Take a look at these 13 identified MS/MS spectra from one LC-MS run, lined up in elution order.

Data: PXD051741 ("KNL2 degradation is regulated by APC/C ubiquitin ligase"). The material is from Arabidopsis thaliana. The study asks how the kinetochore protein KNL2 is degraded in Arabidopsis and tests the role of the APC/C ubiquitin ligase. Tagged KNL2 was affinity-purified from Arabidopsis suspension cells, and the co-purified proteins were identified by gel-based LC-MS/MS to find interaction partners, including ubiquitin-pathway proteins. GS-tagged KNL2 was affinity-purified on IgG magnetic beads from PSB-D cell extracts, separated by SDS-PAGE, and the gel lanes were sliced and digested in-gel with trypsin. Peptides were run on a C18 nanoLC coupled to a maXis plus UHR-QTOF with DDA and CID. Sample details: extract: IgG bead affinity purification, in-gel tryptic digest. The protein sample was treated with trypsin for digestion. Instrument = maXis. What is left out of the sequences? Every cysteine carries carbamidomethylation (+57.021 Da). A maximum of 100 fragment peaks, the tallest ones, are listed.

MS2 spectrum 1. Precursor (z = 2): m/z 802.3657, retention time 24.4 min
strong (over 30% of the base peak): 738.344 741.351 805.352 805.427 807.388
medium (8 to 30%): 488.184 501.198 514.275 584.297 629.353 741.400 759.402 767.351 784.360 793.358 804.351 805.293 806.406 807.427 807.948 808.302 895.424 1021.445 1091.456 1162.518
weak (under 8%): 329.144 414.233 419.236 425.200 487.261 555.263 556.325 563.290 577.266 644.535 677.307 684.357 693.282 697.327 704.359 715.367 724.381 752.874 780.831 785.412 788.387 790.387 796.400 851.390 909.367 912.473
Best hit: AQELAANM[Oxidation]GFHQDR
Confidence: 0.90
Also possible: none
Formula: C66H102N22O23S
Calculated monoisotopic mass: 1602.7209 Da
Neutral mass: 1602.717 Da
Labelled peaks:
741.35 y6-H2O
584.30 b6
1162.52 y10
1091.46 y9
793.36 prec-H2O++
329.14 b3
555.26 y4
425.20 b4-NH3

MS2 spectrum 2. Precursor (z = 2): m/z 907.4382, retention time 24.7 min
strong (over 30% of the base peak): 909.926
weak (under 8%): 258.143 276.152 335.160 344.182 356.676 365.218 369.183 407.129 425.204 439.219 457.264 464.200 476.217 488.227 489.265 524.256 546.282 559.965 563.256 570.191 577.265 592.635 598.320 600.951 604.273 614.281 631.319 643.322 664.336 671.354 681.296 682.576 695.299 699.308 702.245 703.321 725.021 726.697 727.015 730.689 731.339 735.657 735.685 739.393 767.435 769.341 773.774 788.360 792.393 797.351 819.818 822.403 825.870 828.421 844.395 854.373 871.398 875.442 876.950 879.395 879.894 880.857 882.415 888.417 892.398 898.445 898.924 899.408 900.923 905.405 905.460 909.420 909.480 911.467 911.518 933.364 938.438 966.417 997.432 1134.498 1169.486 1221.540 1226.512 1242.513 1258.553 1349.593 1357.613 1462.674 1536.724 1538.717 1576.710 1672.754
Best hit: TELLVQM[Oxidation]QGVGHNDEK
Confidence: 0.90
Also possible: none
Formula: C75H124N22O28S
Calculated monoisotopic mass: 1812.8676 Da
Neutral mass: 1812.862 Da
Labelled peaks:
898.92 prec-NH3++
344.18 b3
457.26 b4
1258.55 y11
699.31 y6
875.44 prec-CH4SO++
1538.72 b14
258.14 y2-H2O
966.42 y9-NH3
681.30 y6-H2O
825.87 b15-NH3++
792.39 y14++
1357.61 y12
276.15 y2
898.45 prec-H2O++

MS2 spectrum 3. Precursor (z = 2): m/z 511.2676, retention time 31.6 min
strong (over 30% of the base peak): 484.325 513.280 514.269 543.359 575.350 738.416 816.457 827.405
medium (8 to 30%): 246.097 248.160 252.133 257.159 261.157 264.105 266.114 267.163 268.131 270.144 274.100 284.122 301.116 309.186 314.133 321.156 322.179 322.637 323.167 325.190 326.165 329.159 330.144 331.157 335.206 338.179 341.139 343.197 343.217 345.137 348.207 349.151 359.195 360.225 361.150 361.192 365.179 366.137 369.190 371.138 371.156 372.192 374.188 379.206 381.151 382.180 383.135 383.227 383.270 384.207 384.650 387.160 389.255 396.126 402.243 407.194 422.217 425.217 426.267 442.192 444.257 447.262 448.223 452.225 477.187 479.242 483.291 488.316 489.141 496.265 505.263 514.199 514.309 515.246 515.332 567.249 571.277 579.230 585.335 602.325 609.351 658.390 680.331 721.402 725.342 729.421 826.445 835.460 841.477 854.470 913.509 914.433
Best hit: EGPYSVLTR
Confidence: 0.90
Also possible: none
Formula: C45H72N12O15
Calculated monoisotopic mass: 1020.5240 Da
Neutral mass: 1020.521 Da
Labelled peaks:
575.35 y5
738.42 y6
488.32 y4
266.11 b3-H2O
284.12 b3
721.40 y6-NH3
389.26 y3
361.19 y6-NH3++
835.46 y7

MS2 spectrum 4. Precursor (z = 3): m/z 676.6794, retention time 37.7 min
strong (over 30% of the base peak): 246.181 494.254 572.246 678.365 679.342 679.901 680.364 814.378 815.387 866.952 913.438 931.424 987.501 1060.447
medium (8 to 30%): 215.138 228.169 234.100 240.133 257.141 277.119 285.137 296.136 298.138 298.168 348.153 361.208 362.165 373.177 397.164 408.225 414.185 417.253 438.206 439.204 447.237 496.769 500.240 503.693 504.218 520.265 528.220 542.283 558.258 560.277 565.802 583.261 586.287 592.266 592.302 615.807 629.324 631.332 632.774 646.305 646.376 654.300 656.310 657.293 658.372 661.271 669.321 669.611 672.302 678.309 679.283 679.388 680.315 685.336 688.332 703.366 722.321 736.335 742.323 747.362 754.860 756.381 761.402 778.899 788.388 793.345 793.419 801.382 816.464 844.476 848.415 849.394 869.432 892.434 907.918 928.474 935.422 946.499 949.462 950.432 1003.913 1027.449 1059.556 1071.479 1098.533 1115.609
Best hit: GTHFEIEVKPEDSVVDVK
Confidence: 0.99
Also possible: none
Formula: C90H142N22O31
Calculated monoisotopic mass: 2027.0211 Da
Neutral mass: 2027.016 Da
Labelled peaks:
987.50 y9
913.44 b8
494.25 y9++
572.25 b5
246.18 y2
866.95 y15++
814.38 b7
296.14 b3
361.21 y3
761.40 y7
685.34 b6
793.42 y14++
228.17 y2-H2O
646.38 y6

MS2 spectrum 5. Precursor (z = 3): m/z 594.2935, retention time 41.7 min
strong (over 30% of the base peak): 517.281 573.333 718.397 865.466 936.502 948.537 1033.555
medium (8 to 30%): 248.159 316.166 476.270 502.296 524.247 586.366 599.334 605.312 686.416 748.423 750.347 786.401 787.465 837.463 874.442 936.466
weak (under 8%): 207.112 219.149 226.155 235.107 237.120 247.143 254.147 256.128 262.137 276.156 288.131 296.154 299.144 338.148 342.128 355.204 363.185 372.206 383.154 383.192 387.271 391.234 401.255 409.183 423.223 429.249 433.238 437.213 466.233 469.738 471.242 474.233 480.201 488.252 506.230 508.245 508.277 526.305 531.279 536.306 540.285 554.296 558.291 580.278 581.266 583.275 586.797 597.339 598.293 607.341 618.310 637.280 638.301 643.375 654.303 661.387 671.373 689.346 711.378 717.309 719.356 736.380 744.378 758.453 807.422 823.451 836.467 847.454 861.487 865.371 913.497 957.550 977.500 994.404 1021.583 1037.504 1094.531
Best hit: AHEVSPEDETIADVLR
Confidence: 0.90
Also possible: none
Formula: C75H121N21O29
Calculated monoisotopic mass: 1779.8639 Da
Neutral mass: 1779.859 Da
Labelled peaks:
573.33 y5
787.47 y7
524.25 b5
686.42 y6
750.35 b7
502.30 y4
865.37 b8
506.23 b5-H2O
387.27 y3
338.15 b3
437.21 b4
994.40 b9

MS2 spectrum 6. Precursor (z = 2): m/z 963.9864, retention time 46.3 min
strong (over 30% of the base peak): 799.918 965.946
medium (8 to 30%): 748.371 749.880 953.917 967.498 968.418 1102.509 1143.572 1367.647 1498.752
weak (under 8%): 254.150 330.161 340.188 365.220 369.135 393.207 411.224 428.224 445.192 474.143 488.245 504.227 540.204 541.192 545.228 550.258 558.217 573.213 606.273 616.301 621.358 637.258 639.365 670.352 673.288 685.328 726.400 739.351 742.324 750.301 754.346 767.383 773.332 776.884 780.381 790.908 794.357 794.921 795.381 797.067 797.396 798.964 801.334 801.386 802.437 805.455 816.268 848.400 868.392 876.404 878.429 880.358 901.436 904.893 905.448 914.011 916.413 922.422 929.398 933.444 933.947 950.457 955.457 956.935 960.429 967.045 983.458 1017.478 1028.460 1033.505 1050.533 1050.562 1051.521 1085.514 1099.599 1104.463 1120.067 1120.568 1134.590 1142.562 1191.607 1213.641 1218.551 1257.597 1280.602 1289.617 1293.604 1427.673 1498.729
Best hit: ELSVPISVPQGNVETDSR
Confidence: 0.90
Also possible: none
Formula: C81H135N23O31
Calculated monoisotopic mass: 1925.9694 Da
Neutral mass: 1925.958 Da
Labelled peaks:
1498.75 y14
1102.51 y10
749.88 y14++
411.22 b4-H2O
621.36 b6-H2O
639.37 b6
1050.56 b10
726.40 b7
790.91 y15-NH3++
955.46 prec-NH3++
330.16 b3

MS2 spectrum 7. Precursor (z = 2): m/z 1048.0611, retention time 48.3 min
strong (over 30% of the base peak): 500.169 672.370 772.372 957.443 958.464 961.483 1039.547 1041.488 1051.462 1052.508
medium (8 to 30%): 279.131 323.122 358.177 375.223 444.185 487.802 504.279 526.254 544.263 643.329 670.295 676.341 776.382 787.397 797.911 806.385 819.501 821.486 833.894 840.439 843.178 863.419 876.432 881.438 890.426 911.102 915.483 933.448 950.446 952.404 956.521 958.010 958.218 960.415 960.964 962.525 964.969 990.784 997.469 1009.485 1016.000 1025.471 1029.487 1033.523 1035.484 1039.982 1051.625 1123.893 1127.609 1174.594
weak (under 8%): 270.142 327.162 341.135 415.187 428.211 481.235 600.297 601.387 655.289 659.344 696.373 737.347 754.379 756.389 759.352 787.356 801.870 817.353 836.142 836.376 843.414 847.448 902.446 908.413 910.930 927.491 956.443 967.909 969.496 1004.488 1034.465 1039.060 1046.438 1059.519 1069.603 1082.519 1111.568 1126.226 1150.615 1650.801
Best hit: QLDALGGTGGVGFTPHVIEVK
Confidence: 0.90
Also possible: none
Formula: C94H151N25O29
Calculated monoisotopic mass: 2094.1110 Da
Neutral mass: 2094.108 Da
Labelled peaks:
1039.55 prec-NH3++
821.49 y7
375.22 y3
1009.49 b12-NH3
927.49 y19++
1039.06 prec-H2O++
756.39 b8
428.21 b4
969.50 b11
1069.60 y9

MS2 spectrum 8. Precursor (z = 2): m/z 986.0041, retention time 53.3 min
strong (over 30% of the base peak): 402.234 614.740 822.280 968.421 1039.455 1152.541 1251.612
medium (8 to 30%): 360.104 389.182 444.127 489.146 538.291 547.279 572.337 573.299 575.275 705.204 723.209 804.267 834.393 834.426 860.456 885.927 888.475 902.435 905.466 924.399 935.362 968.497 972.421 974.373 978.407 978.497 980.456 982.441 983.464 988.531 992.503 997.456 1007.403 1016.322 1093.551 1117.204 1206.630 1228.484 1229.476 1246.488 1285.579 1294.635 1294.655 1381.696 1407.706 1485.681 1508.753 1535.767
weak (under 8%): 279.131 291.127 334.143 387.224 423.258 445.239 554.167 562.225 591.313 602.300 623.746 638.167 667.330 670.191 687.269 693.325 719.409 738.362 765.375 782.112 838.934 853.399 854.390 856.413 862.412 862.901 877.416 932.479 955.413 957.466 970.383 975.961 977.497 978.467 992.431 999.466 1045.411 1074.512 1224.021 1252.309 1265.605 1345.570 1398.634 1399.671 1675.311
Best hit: IFTTQSSLTSADFGLPGTK
Confidence: 0.99
Also possible: none
Formula: C88H139N21O30
Calculated monoisotopic mass: 1969.9997 Da
Neutral mass: 1969.994 Da
Labelled peaks:
402.23 y4
905.47 y9
1093.55 y11
860.46 b8-H2O
572.34 y6
573.30 b5-H2O
992.50 y10
1206.63 y12
834.43 y8
547.28 y11++
1508.75 y15
765.38 b7
977.50 prec-NH3++
719.41 y7
1399.67 b13
591.31 b5

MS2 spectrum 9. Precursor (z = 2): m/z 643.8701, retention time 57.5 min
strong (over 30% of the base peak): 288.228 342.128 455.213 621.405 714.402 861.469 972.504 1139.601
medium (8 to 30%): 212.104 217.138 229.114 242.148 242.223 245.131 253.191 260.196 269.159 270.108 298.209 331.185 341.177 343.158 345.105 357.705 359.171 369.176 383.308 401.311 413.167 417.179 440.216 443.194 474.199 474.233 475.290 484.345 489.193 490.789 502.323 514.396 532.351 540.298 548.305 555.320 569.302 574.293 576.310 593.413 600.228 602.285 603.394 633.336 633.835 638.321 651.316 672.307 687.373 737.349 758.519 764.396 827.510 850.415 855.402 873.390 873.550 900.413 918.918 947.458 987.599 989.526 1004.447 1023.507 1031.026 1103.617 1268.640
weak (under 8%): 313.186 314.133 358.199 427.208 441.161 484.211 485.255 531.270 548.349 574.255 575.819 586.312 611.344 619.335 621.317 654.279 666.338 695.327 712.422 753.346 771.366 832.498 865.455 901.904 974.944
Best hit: IALQFPDELLK
Confidence: 0.99
Also possible: none
Formula: C61H99N13O17
Calculated monoisotopic mass: 1285.7282 Da
Neutral mass: 1285.726 Da
Labelled peaks:
714.40 y6
861.47 y7
342.13 internal-PDE
972.50 y8-NH3
455.21 internal-PDEL
989.53 y8
502.32 y4
357.71 y6++
260.20 y2
298.21 b3
489.19 internal-FPDE
313.19 internal-ALQ

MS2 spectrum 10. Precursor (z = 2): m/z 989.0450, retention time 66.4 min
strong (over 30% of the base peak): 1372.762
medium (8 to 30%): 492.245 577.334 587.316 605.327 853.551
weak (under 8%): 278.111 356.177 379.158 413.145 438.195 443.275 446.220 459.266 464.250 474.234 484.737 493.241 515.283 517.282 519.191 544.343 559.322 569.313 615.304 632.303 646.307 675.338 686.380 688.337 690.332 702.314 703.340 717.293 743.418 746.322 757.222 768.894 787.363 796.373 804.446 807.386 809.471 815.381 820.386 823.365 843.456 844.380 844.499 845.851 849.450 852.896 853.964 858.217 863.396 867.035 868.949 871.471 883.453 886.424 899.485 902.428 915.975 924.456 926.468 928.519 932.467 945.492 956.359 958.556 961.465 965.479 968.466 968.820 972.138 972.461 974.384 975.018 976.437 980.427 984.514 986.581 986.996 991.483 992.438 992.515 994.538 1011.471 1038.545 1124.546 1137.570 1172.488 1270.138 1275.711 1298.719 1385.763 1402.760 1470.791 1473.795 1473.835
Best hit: YGASLIPQYMPVLQVGLK
Confidence: 0.90
Also possible: none
Formula: C93H149N21O24S
Calculated monoisotopic mass: 1976.0805 Da
Neutral mass: 1976.075 Da
Labelled peaks:
1372.76 y12
605.33 b6
492.25 b5
577.33 a6
587.32 b6-H2O
853.55 y8
474.23 b5-H2O
1124.55 b10
1275.71 y11
379.16 b4
464.25 a5
544.34 y5
743.42 y13++

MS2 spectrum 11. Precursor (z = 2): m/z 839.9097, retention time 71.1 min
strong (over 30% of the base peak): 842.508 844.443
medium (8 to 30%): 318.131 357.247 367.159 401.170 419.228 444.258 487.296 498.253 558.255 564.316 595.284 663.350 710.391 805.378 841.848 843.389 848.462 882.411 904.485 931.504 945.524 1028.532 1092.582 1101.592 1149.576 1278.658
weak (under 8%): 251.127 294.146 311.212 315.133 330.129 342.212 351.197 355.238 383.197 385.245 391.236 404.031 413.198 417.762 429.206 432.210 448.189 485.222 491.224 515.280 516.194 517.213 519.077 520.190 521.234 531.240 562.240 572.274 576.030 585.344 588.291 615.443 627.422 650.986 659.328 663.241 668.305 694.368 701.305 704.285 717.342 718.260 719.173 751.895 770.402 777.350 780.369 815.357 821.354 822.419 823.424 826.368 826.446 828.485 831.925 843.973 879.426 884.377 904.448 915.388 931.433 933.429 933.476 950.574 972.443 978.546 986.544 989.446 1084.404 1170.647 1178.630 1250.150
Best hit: VDDAWDLFCSLPLK
Confidence: 0.90
Also possible: none
Formula: C77H115N17O23S
Calculated monoisotopic mass: 1677.8072 Da
Neutral mass: 1677.805 Da
Labelled peaks:
1092.58 y9
401.17 b4
1278.66 y10
357.25 y3
330.13 b3
815.36 b7

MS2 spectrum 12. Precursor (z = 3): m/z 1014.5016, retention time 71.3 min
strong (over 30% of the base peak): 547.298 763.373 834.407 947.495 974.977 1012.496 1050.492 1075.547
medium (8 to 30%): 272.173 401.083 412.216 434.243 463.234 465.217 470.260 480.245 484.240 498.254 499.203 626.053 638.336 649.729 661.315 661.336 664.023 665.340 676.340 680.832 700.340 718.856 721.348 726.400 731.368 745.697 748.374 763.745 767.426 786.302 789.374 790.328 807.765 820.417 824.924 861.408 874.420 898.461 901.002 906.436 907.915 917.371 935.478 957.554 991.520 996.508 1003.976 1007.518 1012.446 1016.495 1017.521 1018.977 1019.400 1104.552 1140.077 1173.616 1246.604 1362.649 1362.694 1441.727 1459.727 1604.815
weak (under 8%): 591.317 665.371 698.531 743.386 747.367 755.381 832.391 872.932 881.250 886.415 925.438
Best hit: EAPTVYFNQPVNVGYSTVGAIASEFQPR
Confidence: 0.99
Also possible: none
Formula: C138H205N35O43
Calculated monoisotopic mass: 3040.4931 Da
Neutral mass: 3040.483 Da
Labelled peaks:
763.37 y6
834.41 y7
1075.55 y10
947.50 y8
1050.49 b9
547.30 y4
676.34 y5
1459.73 b13
480.25 b5-H2O
1362.69 y13
661.32 b6
1246.60 b11
272.17 y2
996.51 y19++
1441.73 b13-H2O
498.25 b5
470.26 a5
638.34 y12++
898.46 y17++

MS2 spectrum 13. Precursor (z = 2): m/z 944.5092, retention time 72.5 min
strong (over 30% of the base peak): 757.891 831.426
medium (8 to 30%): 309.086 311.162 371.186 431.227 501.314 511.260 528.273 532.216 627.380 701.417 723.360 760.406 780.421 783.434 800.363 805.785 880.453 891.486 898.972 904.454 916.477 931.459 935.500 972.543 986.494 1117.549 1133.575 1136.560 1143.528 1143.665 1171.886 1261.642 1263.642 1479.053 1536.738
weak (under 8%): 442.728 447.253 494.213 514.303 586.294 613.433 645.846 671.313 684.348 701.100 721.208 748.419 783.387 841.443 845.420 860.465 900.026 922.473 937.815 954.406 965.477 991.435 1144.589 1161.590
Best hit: LIFPGVGAFAPAMDVLNR
Confidence: 0.90
Also possible: none
Formula: C88H138N22O22S
Calculated monoisotopic mass: 1887.0077 Da
Neutral mass: 1887.004 Da
Labelled peaks:
757.89 y15++
831.43 y16++
1261.64 y12
1133.58 y10
986.49 y9
627.38 b6
501.31 y4
935.50 prec-H2O++